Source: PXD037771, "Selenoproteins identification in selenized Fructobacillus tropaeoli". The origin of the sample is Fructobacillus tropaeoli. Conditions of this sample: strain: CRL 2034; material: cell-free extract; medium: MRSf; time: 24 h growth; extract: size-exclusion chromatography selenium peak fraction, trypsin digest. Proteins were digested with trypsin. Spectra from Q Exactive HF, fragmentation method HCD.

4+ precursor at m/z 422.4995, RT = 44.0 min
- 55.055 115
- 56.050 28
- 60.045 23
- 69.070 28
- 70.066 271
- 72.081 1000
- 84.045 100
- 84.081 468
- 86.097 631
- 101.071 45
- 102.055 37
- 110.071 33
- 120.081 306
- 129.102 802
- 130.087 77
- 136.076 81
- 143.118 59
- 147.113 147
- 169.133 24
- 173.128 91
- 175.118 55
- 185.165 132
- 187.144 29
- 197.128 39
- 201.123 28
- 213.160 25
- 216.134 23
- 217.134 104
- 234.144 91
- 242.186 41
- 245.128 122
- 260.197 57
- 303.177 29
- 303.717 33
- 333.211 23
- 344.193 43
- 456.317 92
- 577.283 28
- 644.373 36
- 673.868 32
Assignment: VIKPFVQGIKDEVSK
Certainty: 90%
Other candidates: none
Mass error: -1.6 ppm
Precursor neutral mass: 1685.969 Da
Fragment matches:
60.045  imm(S)
70.066  imm(P)
72.081  imm(V)
84.045  imm(E-H2O)
84.081  imm(K-NH3)
86.097  imm(L/I)
101.071  imm(Q)
102.055  imm(E)
120.081  imm(F)
129.102  y1-H2O+
130.087  y1-NH3+
147.113  y1+
185.165  a2+
213.160  b2+
216.134  y2-H2O+
217.134  PF-CO internal
234.144  y2+
242.186  IK internal
245.128  PF internal
333.211  y3+
577.283  y5+
673.868  y12++